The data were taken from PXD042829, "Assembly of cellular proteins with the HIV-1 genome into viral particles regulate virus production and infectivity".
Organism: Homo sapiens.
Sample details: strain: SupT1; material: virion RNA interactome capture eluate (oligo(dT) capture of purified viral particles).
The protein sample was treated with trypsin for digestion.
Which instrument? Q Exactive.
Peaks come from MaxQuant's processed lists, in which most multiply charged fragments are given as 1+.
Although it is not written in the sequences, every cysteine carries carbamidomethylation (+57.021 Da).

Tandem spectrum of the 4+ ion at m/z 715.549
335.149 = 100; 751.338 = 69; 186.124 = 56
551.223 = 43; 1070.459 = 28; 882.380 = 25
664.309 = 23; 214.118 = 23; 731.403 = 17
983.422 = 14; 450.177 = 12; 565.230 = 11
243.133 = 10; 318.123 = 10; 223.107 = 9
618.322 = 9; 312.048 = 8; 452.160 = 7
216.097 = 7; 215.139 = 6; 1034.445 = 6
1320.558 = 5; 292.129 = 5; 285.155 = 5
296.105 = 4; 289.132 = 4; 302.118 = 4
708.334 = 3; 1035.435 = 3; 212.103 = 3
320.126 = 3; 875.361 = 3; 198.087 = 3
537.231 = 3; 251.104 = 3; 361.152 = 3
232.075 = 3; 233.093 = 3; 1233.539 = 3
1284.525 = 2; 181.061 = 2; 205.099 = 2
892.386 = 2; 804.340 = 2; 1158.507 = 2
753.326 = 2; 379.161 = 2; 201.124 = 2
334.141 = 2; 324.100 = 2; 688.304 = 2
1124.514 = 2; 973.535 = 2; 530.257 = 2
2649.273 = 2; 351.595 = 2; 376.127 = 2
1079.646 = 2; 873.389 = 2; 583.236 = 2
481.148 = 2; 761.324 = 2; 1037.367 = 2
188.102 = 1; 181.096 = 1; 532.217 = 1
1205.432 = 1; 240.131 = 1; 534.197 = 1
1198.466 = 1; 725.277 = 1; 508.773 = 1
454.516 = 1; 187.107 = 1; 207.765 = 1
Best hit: NVACKN[+0.9840]GQTNCYQSYSTMSITDCR - very likely
Modified residues: deamidation on N6 | Molecular formula: C113H179N35O44S4 | Share of listed intensity explained: 80% | Measured neutral mass: 2858.167 Da | Order not shown by the fragments: N1-V2, C4-N6, G7-Q8, T9-Q13, S14-Y15, C23-R24
Peaks accounted for: 186.124 a(2), 188.102 int. TN-28, 198.087 int. TN-18, 201.124 int. SI, 205.099 int. TM-28, 214.118 b(2), 215.139 int. IT, 216.097 int. TN, 223.107 int. SY-28, 232.075 int. AC, 233.093 int. TM, 251.104 int. SY, 285.155 b(3), 289.132 int. CK, 292.129 int. YQ, 296.105 int. CY-28, 302.118 int. STM-18, 318.123 y(2)-17, 320.126 int. STM, 324.100 int. CY, 335.149 y(2), 361.152 int. YQS-18, 376.127 int. TNC, 379.161 int. YQS, 450.177 y(3), 452.160 int. CYQ, 534.197 y(4)-17, 551.223 y(4), 664.309 y(5), 688.304 b(6), 751.338 y(6), 873.389 b(8), 882.380 y(7), 983.422 y(8), 1070.459 y(9), 1320.558 y(11)